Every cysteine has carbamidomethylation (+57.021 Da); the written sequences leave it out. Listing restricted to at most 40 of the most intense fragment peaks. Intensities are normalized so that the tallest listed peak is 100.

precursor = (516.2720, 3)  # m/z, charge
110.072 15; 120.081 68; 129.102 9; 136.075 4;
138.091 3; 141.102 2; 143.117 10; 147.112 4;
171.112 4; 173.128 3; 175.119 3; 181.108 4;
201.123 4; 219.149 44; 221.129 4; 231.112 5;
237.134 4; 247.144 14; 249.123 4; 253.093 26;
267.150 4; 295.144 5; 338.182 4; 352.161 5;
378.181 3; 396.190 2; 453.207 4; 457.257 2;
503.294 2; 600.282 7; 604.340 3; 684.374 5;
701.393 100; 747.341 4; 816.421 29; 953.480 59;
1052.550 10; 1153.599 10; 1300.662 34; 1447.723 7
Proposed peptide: VFFTVHDPTTLNR
How sure: 99%
Alternative assignments: none in contention
Formula: C71H107N19O20 | Bonds covered: 10 of 12 | Protein match: Peptide methionine sulfoxide reductase MsrA (msrA, A5FNB2) | Organism: Flavobacterium johnsoniae | Precursor neutral mass: 1545.794 Da
Fragment matches: y6 (701.393), imm. F (120.081), y8 (953.480), a2 (219.149), y11 (1300.662), y7 (816.421), internal-HD (253.093), imm. H (110.072), b2 (247.144), y10 (1153.599), y9 (1052.550), y12 (1447.723), internal-FT-H2O (231.112), internal-VHD (352.161), internal-FF (295.144), y6-NH3 (684.374), internal-FF-CO (267.150), internal-VH (237.134), internal-FT (249.123), internal-TVH (338.182), internal-TVHD (453.207), internal-FT-CO (221.129), internal-TV (201.123), y5 (604.340), internal-TV-CO (173.128), internal-FFT-H2O (378.181), y1 (175.119), internal-FFT (396.190), y4 (503.294)

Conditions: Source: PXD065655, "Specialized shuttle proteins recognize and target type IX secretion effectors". Species: Flavobacterium johnsoniae. Recorded for this sample: strain: CJ1827 (streptomycin-resistant derivative of ATCC 17061); material: cell lysate; medium: Casitone Yeast Extract (CYE); extract: anti-GFP co-immunoprecipitation after DSSO cross-linking. Protease: trypsin. The spectra were recorded on Q Exactive Plus. Charge deconvolution was applied to those fragments whose charge was readable.